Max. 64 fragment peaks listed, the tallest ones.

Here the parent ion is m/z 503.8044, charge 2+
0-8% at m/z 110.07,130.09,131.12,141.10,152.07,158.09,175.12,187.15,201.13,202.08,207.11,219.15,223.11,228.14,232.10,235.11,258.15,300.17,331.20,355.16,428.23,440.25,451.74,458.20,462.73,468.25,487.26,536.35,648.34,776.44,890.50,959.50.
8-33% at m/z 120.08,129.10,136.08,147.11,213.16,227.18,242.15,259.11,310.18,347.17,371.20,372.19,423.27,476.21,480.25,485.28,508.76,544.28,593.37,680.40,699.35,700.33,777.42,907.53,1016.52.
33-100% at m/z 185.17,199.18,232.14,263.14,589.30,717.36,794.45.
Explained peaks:
147.11,y1
310.18,y2
536.35,y4
593.37,y5
680.40,y6
794.45,y7
907.53,y8
213.16,b2
129.10,y1-18
130.09,y1-17
776.44,y7-18
777.42,y7-17
890.50,y8-17
185.17,a2
258.15,internal SGL
259.11,internal NSG
372.19,internal LNSG
136.08,Imm-Y
Sequence: VLNSGLLYK (confidence 99%)
Molecular formula: C47H79N11O13; Theoretical neutral mass: 1005.5859 Da; Matched intensity: 40%; Cleavages seen: 7 of 8; Protein's organism: Homo sapiens; Precursor neutral mass: 1005.594 Da; Residues the ladder does not order: none

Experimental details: The sample under study is from Homo sapiens. Fragmentation: HCD.